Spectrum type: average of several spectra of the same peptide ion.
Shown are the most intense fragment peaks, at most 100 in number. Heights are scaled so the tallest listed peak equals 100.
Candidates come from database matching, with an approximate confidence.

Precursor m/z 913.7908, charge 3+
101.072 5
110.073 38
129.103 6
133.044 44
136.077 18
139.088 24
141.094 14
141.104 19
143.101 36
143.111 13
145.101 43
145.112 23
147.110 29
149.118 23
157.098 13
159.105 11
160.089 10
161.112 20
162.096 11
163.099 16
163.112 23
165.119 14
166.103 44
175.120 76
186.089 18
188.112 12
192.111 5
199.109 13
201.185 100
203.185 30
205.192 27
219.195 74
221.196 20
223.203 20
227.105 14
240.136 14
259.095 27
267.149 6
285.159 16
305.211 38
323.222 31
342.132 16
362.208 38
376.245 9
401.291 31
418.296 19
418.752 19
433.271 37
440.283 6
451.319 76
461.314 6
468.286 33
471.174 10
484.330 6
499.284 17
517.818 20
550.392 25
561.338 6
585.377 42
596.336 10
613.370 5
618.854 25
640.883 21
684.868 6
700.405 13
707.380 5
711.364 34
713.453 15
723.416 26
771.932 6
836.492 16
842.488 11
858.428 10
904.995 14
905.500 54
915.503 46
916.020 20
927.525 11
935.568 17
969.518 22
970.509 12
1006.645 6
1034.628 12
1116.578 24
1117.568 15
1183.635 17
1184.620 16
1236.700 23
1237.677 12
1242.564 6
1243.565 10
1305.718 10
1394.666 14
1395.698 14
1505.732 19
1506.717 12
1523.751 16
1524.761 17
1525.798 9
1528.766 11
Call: (itraq8)-RFDIVVSDC(cam)C(cam)PEDEYVK(itraq8), probability 99%
Molecular formula: C105[13C]14H187N29[15N]2O38S2
Matched intensity: 24%
Bond coverage: 12 of 16
From protein: Deoxyribose operon repressor (deoR, P0ACK5)
Order not fixed by the main ion series: F2-D3, P11-D13
Labelled peaks:
m/z 133.044: immonium C(cam)
m/z 136.077: immonium Y
m/z 305.211: cleaved tag
m/z 362.208: b3 2+
m/z 418.752: b4 2+
m/z 451.319: y1
m/z 461.314: b1
m/z 468.286: b5 2+
m/z 517.818: b6 2+
m/z 550.392: y2
m/z 561.338: b7 2+
m/z 618.854: b8 2+
m/z 713.453: y3
m/z 723.416: b3
m/z 836.492: b4
m/z 842.488: y4
m/z 935.568: b5
m/z 1006.645: a6
m/z 1034.628: b6
m/z 1183.635: y7
m/z 1184.620: y7 isotope
m/z 1236.700: b8

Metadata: Sample: Escherichia coli. Fragmentation mode: HCD.